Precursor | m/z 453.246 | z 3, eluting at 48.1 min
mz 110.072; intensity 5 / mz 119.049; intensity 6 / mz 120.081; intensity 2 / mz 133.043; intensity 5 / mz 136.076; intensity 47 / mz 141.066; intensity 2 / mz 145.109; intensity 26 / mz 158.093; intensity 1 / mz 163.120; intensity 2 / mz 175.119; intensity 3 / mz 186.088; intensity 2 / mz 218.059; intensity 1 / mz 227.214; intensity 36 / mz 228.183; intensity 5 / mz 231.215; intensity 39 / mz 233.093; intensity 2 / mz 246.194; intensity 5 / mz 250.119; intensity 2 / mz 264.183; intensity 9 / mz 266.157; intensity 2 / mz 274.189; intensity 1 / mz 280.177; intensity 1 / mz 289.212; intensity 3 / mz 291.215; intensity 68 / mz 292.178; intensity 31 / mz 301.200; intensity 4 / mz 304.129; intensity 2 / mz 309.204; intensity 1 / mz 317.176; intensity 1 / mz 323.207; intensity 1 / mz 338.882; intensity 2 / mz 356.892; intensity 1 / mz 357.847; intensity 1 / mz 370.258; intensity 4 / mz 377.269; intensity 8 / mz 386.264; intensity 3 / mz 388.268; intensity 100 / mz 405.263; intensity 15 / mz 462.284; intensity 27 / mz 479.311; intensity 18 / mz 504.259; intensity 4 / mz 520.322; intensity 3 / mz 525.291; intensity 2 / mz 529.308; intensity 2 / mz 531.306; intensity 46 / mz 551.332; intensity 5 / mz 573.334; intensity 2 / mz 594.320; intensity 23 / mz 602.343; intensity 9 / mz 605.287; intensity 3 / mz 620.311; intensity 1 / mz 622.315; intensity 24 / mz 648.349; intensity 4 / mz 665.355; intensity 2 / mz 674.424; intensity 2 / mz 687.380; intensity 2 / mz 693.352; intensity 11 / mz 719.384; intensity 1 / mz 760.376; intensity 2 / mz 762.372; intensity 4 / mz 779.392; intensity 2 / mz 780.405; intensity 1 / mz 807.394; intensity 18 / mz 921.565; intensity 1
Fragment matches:
- 120.08: imm F
- 133.04: imm C(cam)
- 136.08: imm Y
- 145.11: cleaved tag
- 158.09: internal AN-CO
- 186.09: internal AN
- 218.06: internal GC[Carbamidomethyl]
- 264.18: a1
- 274.19: y1-NH3
- 291.22: y1
- 292.18: b1
- 370.26: y2-H2O
- 377.27: a2
- 388.27: y2
- 405.26: b2
- 462.28: b3
- 551.33: y3
- 594.32: a4
- 622.32: b4
- 648.35: y4-NH3
- 665.36: a5
- 693.35: b5
- 719.38: y5-NH3
- 807.39: b6
Rank 1: [iTRAQ4plex]-FIGC[Carbamidomethyl]ANYPK[iTRAQ4plex]
Probability: 99%
PTMs: an iTRAQ 4-plex tag on the N-terminus, carbamidomethylation on C4 and an iTRAQ 4-plex tag on K9
Elemental formula: C57[13C]6H96N14[15N]2O15S
Monoisotopic mass: 1356.7104 Da
Cleavages seen: 8 of 8
From protein: DNA topoisomerase 1 (topA, A0AB74E9J4)
Residues: 662-670
Organism: Neisseria gonorrhoeae
Observed mass: 1356.716 Da
Stretches of unproven order: none

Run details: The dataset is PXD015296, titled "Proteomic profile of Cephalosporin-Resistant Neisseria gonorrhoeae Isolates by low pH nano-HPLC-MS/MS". The biological source of the sample is Neisseria gonorrhoeae. Experimental condition: material: cells; medium: GC agar; time: 20 h growth; extract: whole-cell lysate, tryptic peptides; itraq channels: reference strain ATCC 49226 (114) and three cephalosporin-resistant clinical isolates (115, 116, 117). Digest: trypsin. Which instrument? Q Exactive.